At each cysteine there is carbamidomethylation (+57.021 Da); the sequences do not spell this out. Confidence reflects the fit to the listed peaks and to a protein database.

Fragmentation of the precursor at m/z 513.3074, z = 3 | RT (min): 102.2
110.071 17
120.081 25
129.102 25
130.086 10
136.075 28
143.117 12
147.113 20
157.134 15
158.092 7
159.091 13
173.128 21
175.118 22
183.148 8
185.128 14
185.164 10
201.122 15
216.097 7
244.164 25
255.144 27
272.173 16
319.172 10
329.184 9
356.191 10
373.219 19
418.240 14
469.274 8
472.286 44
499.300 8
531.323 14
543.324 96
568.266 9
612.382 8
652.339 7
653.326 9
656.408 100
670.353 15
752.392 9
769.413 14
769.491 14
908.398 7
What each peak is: a(2) = 157.134 | y(1)-NH3 = 158.092 | internal VT-CO = 173.128 | y(1) = 175.118 | b(2) = 185.128 | internal VT = 201.122 | y(2)-NH3 = 255.144 | y(2) = 272.173 | y(3)-NH3 = 356.191 | y(3) = 373.219 | b(5) = 469.274 | y(4) = 472.286 | y(5) = 543.324 | b(7)-H2O = 652.339 | b(7)-NH3 = 653.326 | y(6) = 656.408 | b(7) = 670.353 | b(8)-NH3 = 752.392 | b(8) = 769.413 | y(7) = 769.491
Best match: LAQGVSNVLLAVTPR
Certainty: 99%
Mods: none; Monoisotopic mass: 1536.8988 Da; Mass error: +1.0 ppm; Explained intensity: 63%; Cleavages seen: 10 of 14; Neutral mass: 1536.900 Da

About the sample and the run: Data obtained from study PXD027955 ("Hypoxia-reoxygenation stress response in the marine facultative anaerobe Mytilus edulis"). The sample derives from Mytilus edulis. Sample details: material: digestive gland mitochondria; extract: phosphoprotein enrichment; treatment: hypoxia-reoxygenation (10 min anoxia, 15 min reoxygenation). The proteins had been digested by trypsin. Acquisition was done on Q Exactive.